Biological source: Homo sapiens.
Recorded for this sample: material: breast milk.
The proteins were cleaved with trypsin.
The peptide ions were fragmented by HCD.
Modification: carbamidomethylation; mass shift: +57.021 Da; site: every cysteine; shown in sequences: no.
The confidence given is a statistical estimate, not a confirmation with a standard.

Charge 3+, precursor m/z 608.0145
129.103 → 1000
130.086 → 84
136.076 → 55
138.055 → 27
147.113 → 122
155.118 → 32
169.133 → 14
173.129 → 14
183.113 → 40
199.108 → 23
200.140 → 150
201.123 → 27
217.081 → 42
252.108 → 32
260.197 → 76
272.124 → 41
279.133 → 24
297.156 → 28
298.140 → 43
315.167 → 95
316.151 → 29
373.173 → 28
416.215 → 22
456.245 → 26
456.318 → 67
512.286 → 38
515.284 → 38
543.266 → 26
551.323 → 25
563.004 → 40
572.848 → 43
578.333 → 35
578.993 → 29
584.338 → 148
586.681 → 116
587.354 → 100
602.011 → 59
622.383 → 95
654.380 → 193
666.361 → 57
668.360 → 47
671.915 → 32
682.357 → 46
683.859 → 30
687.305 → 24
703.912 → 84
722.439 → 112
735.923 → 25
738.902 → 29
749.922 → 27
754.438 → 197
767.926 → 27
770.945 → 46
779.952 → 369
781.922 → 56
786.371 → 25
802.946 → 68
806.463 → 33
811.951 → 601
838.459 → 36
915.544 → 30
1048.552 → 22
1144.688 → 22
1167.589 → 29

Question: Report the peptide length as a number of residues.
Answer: A total of 16 residues.

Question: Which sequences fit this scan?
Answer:
- AKDTVYTKGRVM[+15.9949]PVLK [very strong]

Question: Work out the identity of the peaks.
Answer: 129.103 (y1-H2O), 130.086 (y1-NH3), 136.076 (Y immonium), 147.113 (y1), 173.129 (int(TV-CO)), 183.113 (b2-NH3), 200.140 (b2), 201.123 (int(TV)), 217.081 (int(DT)), 260.197 (y2), 297.156 (b3-H2O), 298.140 (b3-NH3), 315.167 (b3), 316.151 (int(DTV)), 416.215 (b4), 456.318 (y4), 515.284 (b5), 572.848 (y10^2), 584.338 (y15^3), 586.681 (parent-CH4SO^3), 602.011 (parent-H2O^3), 622.383 (y11-CH4SO^2), 654.380 (y11^2), 671.915 (y12-CH4SO^2), 683.859 (b12^2), 703.912 (y12^2), 722.439 (y13-CH4SO^2), 754.438 (y13^2), 779.952 (y14-CH4SO^2), 781.922 (b14^2), 802.946 (y14-H2O^2), 811.951 (y14^2), 838.459 (b15^2), 915.544 (y8), 1144.688 (y10)